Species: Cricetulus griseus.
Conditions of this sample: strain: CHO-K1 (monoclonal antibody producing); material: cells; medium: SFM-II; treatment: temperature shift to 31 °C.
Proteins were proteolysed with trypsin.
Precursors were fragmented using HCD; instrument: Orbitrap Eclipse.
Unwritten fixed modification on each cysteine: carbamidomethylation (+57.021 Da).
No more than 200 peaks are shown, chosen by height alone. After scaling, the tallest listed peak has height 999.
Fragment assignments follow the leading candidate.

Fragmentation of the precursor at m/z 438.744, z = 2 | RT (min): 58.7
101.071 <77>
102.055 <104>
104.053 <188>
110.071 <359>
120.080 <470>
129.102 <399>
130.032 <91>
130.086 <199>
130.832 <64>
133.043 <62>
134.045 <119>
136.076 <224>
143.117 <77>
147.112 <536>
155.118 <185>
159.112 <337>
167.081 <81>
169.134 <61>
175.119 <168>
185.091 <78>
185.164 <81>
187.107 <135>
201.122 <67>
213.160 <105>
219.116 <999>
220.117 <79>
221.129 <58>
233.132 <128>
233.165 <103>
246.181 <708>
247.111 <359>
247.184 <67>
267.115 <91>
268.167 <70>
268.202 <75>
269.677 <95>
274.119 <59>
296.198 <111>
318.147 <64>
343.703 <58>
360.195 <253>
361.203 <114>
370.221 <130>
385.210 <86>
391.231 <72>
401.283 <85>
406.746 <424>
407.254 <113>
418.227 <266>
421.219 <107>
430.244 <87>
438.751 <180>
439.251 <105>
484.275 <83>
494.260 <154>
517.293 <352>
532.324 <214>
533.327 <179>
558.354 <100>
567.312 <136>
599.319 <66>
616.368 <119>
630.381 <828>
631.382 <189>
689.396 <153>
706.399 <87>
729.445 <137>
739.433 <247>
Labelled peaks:
* 219.116 = a2
* 630.381 = y6
* 246.181 = y2
* 147.112 = y1
* 406.746 = prec-64^2
* 129.102 = y1-18
* 247.111 = b2
* 517.293 = y5
* 418.227 = y4
* 360.195 = b3
* 130.086 = y1-17
* 631.382 = y6 13C
* 104.053 = immonium M
* 729.445 = y7
* 567.312 = b6-64
* 361.203 = y3
* 296.198 = b3-64
* 213.160 = internal VL
* 385.210 = internal LVGD
* 185.164 = internal VL-28
* 220.117 = a2 13C
* 247.184 = y2 13C
Leading candidate: M(ox)VLVGDVK (prob. 0.99)
Mods: oxidation on M1
Molecular formula: C38H69N9O12S
Cleavages seen: 7 of 7
Measured neutral mass: 875.473 Da
Residues the ladder does not order: none